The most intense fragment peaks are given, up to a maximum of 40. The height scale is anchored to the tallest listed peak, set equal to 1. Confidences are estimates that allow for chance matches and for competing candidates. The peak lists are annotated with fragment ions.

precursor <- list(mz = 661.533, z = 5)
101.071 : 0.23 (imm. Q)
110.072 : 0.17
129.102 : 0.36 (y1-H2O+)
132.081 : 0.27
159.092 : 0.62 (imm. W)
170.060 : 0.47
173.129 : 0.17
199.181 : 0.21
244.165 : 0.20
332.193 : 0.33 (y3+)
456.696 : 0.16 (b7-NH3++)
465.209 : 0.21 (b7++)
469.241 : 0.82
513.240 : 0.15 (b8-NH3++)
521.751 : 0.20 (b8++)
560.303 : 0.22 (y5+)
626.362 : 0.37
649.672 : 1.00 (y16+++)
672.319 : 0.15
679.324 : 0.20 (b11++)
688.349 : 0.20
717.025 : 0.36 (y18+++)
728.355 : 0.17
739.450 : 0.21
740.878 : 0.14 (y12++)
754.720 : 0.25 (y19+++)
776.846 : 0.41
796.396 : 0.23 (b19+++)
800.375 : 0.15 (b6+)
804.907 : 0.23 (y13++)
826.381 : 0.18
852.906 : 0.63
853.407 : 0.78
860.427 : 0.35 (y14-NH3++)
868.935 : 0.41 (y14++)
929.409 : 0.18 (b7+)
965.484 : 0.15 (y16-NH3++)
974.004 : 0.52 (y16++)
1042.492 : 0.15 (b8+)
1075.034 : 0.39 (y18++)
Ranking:
1. WQKNDQELISDPLQQC(cam)FKKDEILDGQK 0.90
Formula: C144H227N39O48S; Bond coverage: 11 of 26; Observed mass: 3302.629 Da; Order taken from the database: W1-Q6, S10-D11, P12-L13, C16-K19, D20-I22, L23-D24, G25-K27

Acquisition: Sample origin: Homo sapiens. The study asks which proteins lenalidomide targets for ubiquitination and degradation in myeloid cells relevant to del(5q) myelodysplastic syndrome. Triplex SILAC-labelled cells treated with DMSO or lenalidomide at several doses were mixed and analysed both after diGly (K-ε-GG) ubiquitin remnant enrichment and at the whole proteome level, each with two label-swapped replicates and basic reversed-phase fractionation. Recorded for this sample: extract: whole proteome; method: triplex SILAC (light/medium/heavy), basic reversed-phase fractionation, Q Exactive; silac mix: light DMSO, medium lenalidomide 1 uM, heavy lenalidomide 10 uM; fraction: 05. Protease: trypsin. Fragmentation mode: HCD.